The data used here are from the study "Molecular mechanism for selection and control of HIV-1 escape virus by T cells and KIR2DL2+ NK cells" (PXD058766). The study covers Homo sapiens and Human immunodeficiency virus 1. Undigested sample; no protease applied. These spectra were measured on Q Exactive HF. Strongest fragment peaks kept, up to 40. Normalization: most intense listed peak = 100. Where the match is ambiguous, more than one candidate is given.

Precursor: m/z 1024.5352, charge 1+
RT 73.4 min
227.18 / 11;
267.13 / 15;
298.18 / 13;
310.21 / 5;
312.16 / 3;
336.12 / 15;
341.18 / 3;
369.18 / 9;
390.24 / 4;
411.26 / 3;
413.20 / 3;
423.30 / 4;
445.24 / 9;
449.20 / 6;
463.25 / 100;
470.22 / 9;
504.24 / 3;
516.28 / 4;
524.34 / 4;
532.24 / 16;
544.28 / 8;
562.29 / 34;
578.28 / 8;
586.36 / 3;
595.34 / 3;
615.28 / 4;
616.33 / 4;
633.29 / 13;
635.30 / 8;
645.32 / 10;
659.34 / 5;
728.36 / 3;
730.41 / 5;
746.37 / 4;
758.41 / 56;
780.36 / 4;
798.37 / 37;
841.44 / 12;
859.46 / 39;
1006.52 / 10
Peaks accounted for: {"267.13": "y2", "463.25": "y4", "578.28": "y5", "635.30": "y6", "798.37": "y7", "227.18": "b2", "390.24": "b3", "562.29": "b5", "659.34": "b6", "758.41": "b7", "859.46": "b8", "445.24": "y4-H2O", "780.36": "y7-H2O", "544.28": "b5-H2O", "841.44": "b8-H2O", "730.41": "a7", "1006.52": "precursor-H2O", "298.18": "internal PVT", "312.16": "internal DPV", "336.12": "internal YGD", "369.18": "internal GDPV", "413.20": "internal DPVT", "449.20": "internal IYGD"}
Best hit: IIYGDPVTF
Match confidence: 99%
Calculated monoisotopic mass: 1023.5277 Da; Mass error: +0.2 ppm; Bonds covered: 7 of 8; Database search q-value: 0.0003; From protein: E3 ubiquitin-protein ligase RNF213 (RNF213, Q63HN8); Location: 4717-4725; Species: Homo sapiens; Stretches of unproven order: none